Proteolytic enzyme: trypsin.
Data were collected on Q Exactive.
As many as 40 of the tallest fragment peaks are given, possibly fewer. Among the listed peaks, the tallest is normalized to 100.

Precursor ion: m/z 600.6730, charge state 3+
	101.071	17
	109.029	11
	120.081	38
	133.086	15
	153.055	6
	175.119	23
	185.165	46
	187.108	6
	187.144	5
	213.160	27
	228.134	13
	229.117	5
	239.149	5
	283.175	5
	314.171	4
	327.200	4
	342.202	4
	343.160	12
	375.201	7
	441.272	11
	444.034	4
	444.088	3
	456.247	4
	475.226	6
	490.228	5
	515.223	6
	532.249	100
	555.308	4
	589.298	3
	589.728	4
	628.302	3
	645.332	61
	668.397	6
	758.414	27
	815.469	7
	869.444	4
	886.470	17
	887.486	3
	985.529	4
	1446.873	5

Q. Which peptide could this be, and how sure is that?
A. VIIDVQFVQLLGGNER 99%

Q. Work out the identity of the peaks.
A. 175.12 y1 | 475.23 y4 | 532.25 y5 | 645.33 y6 | 758.41 y7 | 886.47 y8 | 213.16 b2 | 441.27 b4 | 668.40 b6 | 815.47 b7 | 515.22 y5-NH3 | 628.30 y6-NH3 | 869.44 y8-NH3 | 185.17 a2 | 228.13 internal VQ | 229.12 internal ID | 342.20 internal IID | 343.16 internal DVQ | 375.20 internal VQF | 456.25 internal IDVQ | 490.23 internal DVQF | 101.07 imm(Q) | 120.08 imm(F)

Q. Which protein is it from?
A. Single-stranded DNA-binding protein (ssb, A0A5C0R971, Treponema phagedenis), residues 95 to 110.

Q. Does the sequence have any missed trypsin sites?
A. No missed sites.